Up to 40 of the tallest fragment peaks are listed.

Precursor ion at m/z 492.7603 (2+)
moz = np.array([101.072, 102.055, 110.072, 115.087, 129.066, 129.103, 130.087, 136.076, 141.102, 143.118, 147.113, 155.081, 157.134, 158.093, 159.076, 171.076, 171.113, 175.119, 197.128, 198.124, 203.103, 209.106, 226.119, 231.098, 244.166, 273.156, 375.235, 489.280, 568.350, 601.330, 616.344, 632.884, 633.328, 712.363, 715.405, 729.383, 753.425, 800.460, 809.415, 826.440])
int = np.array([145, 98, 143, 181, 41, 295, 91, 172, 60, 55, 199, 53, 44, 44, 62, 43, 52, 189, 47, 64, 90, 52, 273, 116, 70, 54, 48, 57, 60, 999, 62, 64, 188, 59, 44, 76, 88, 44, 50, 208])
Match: TGPQPELSR (99%)
Calculated mass: 983.5036 Da
Precursor mass error: +2.5 ppm
Backbone bonds with an ion: 5 of 8
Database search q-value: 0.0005
Species: Trypanosoma brucei
Precursor neutral mass: 983.506 Da
Order not fixed by the main ion series: T1-G2, P5-E6, L7-S8
Annotation: 101.072 is Imm-Q, 102.055 is Imm-E, 158.093 is y1-NH3, 159.076 is b2, 175.119 is y1, 375.235 is y3, 601.330 is y5, 712.363 is y6-NH3, 729.383 is y6, 809.415 is y7-NH3, 826.440 is y7

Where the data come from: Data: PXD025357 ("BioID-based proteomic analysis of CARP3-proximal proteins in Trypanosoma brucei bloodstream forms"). This one is from Trypanosoma brucei. The sample was digested using trypsin. Note that the instrument was Q Exactive. These are deconvoluted peaks, so an ion of higher charge, the precursor included, can appear at its 1+ m/z.